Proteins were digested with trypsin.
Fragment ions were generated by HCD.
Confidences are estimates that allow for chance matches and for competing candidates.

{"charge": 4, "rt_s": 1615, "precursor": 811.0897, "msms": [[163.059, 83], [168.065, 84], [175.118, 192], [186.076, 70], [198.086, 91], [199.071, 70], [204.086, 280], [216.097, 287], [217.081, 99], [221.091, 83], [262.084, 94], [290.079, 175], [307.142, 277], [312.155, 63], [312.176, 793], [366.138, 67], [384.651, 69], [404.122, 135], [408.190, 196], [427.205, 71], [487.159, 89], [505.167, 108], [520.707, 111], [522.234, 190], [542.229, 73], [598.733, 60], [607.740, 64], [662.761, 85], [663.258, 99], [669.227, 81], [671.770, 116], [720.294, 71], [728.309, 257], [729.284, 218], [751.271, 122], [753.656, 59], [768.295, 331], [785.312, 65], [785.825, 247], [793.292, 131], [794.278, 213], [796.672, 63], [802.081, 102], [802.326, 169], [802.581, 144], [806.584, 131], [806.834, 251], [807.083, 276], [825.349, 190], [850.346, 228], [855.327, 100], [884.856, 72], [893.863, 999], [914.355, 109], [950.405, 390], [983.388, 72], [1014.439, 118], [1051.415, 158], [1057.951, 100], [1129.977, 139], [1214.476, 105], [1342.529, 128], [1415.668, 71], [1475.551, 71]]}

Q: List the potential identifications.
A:
  YGSSC(cam)NVSQGSSQLSELDQYHEQDDDHR	99%

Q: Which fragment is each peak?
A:
ion	m/z
y(1)	175.12
int(SQ-H2O)	198.09
int(SE-H2O)	199.07
int(SQ)	216.10
int(SE)	217.08
b(2)	221.09
y(2)	312.18
y(6)-NH3^2+	384.65
y(3)	427.21
y(4)	542.23
y(9)-H2O^2+	598.73
y(9)^2+	607.74
y(10)-H2O^2+	662.76
y(10)-NH3^2+	663.26
b(6)	669.23
y(10)^2+	671.77
y(11)^2+	729.28
b(7)-NH3	751.27
y(19)^3+	753.66
b(7)	768.30
y(6)	785.31
y(12)^2+	785.83
prec-H2O^4+	806.58
prec-NH3^4+	806.83
prec-NH3^4+ isotope	807.08
y(21)^3+	825.35
y(13)^2+	850.35
b(8)	855.33
y(14)-H2O^2+	884.86
y(14)^2+	893.86
y(7)	914.36
y(15)^2+	950.41
b(9)	983.39
y(16)^2+	1014.44
y(8)	1051.42
y(17)^2+	1057.95
y(19)^2+	1129.98
b(12)	1214.48
b(13)	1342.53

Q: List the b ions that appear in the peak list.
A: b2, b6, b7, b8, b9, b12 and b13.